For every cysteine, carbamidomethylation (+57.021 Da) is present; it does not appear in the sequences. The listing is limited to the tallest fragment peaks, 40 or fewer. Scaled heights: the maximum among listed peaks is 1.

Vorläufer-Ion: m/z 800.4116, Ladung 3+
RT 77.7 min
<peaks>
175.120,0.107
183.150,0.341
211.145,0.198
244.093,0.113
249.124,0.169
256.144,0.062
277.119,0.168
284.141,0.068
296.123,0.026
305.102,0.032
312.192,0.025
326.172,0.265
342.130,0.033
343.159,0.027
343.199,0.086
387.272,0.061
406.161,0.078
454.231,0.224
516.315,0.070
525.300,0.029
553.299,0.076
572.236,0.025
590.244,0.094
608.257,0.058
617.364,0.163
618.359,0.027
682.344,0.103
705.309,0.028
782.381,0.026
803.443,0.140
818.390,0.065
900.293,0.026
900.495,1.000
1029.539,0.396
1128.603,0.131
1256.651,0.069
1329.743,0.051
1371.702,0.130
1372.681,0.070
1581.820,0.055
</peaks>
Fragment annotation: 175.12 is y1 +R, 387.27 is y3 +IV, 516.32 is y4 +E, 617.36 is y5 +T, 803.44 is y6 +W, 900.50 is y7 +P, 1029.54 is y8 +E, 1128.60 is y9 +V, 1256.65 is y10 +Q, 1371.70 is y11 +D, 1581.82 is y13 +PI, 277.12 is b2 +FE, 406.16 is b3 +E, 608.26 is b5 +TT, 705.31 is b6 +P, 818.39 is b7 +I, 590.24 is b5-H2O, 249.12 is a2, 183.15 is internal PI-CO, 211.15 is internal PI, 244.09 is internal DQ, 256.14 is internal PW-CO, 284.14 is internal PW, 312.19 is internal TPI, 326.17 is internal PID, 343.16 is internal DQV, 454.23 is internal PIDQ, 553.30 is internal PIDQV, 682.34 is internal PIDQVE
Proposed sequence: FEETTPIPIDQVEPWTEIVR [99%]
Theoretical neutral mass: 2398.2056 Da; Precursor mass error: +3.1 ppm; Share of listed intensity explained: 91%; Source protein: Glutamate synthase [NADH] (SMACR_02431, A0A8S8ZNE8); Protein positions: 916-935; Protein's organism: Sordaria macrospora; Residues the ladder does not order: F1-E2, P8-I9, I18-V19

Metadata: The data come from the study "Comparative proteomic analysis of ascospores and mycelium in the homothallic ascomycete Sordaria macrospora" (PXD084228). Sample source (organism): Sordaria macrospora. Mycelium (liquid SWG, 4 days) or ascospores (solid SWG, 9-12 days) ground in liquid nitrogen, lysed; 12% SDS-PAGE lanes cut into 6 slices, in-gel digestion, C18 STAGE tips; nanoLC C18 on Q Exactive HF, data-dependent top-10 HCD. Conditions of this sample: genotype: wild type; medium: SWG medium. Cleaved with trypsin. For these measurements the instrument was Q Exactive HF and fragmentation was done by HCD.